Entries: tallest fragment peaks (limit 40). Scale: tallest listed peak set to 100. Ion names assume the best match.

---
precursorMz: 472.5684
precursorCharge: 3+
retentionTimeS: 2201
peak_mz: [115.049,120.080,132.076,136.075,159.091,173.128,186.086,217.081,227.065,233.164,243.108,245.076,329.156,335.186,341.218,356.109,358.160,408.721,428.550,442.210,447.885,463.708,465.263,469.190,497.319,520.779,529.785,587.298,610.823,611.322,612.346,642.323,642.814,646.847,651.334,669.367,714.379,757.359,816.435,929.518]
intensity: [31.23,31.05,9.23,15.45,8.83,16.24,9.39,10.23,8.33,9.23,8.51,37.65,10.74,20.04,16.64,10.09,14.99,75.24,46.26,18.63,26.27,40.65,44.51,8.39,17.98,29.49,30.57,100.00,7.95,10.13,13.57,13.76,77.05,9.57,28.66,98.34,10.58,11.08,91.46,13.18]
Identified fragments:
- 341.218: y3 +PPK
- 497.319: y4 +R
- 612.346: y5 +D
- 669.367: y6 +G
- 335.186: y6++
- 816.435: y7 +F
- 408.721: y7++
- 929.518: y8 +L
- 465.263: y8++
- 529.785: y9++ +E
- 587.298: y10++ +D
- 651.334: y11++ +Q
- 115.049: b2 +GG
- 243.108: b3 +Q
- 520.779: y9-H2O++
- 642.323: y11-H2O++
- 642.814: y11-NH3++
- 186.086: internal-GQ
- 217.081: internal-DE-CO
- 227.065: internal-DE-H2O
- 245.076: internal-DE
- 329.156: internal-GDR
- 358.160: internal-DEL
- 120.080: F immonium
Candidate: GGQDELFGDRPPK (prob. 99%)
Formula: C61H94N18O21 | Monoisotopic mass: 1414.6841 Da | Precursor mass error: -0.5 ppm | Intensity explained: 76% | Observed mass: 1414.683 Da | Residues the ladder does not order: P11-K13

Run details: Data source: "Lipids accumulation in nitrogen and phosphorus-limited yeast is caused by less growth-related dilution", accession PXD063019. The study's record names Yarrowia lipolytica and Rhodotorula toruloides. The sample: strain: IFO0880; material: cells; method: label-free data-dependent acquisition, Orbitrap Fusion Lumos. Protein digestion was performed with trypsin. The fragments were produced by HCD.